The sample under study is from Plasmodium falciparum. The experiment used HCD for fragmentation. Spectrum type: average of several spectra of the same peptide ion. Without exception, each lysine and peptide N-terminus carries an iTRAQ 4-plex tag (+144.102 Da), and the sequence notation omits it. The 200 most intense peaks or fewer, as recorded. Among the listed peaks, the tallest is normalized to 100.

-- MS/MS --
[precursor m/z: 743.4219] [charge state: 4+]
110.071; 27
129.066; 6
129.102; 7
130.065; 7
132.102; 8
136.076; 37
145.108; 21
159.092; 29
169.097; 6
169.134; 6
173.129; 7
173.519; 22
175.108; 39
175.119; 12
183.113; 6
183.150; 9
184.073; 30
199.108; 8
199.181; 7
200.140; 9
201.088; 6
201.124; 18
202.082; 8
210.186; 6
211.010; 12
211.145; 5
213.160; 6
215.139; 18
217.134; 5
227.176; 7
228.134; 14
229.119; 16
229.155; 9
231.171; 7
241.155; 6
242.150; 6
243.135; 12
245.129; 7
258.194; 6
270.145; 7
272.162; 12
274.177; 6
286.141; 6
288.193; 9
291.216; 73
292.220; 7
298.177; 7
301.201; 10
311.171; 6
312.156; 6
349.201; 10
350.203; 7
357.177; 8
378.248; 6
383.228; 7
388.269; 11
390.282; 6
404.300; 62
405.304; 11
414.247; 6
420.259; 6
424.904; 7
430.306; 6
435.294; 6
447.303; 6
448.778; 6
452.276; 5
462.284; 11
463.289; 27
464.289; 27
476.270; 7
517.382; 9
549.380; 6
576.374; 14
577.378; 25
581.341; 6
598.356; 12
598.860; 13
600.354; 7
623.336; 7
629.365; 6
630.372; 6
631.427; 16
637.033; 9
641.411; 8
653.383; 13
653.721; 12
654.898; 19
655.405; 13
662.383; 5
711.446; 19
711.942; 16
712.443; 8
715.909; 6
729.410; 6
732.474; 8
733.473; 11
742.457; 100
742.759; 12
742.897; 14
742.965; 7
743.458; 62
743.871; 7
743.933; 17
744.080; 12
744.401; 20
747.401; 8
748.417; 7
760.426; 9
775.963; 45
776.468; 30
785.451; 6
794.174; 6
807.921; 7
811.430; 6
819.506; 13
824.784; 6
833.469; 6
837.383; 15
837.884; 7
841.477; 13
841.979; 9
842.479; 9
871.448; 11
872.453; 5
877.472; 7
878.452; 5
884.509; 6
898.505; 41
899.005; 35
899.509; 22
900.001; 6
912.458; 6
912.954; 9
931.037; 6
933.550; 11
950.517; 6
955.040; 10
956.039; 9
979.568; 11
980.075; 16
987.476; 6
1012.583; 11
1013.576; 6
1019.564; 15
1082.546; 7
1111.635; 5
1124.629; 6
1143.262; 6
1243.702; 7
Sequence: HGLAATIKDLLEMNLENSTNILK [firm]
Mods: only the fixed ones
Elemental formula: C122[13C]9H224N33[15N]3O39S
Bonds covered: 15 of 22
Protein match: Proline--tRNA ligase (proRS, Q8I5R7)
Location: 38-60
Residues whose order the peaks leave open: H1-L3, A4-D9
Labelled peaks: 291.216 y(1)+ | 404.300 y(2)+ | 517.382 y(3)+ | 631.427 y(4)+ | 732.474 y(5)+ | 819.506 y(6)+ | 933.550 y(7)+ | 452.276 b(3)+ | 598.356 b(9)++ | 654.898 b(10)++ | 711.446 b(11)++ | 775.963 b(12)++ | 841.477 b(13)++ | 898.505 b(14)++ | 955.040 b(15)++ | 637.033 b(15)+++ | 1019.564 b(16)++ | 242.150 internal GLA | 357.177 internal NLE | 110.071 Imm-H | 145.108 tag ion | 292.220 y(1)+ M+1 | 405.304 y(2)+ M+1 | 598.860 b(9)++ M+1 | 655.405 b(10)++ M+1 | 711.942 b(11)++ M+1 | 712.443 b(11)++ M+2 | 776.468 b(12)++ M+1 | 841.979 b(13)++ M+1 | 842.479 b(13)++ M+2 | 899.005 b(14)++ M+1 | 899.509 b(14)++ M+2 | 900.001 b(14)++ M+3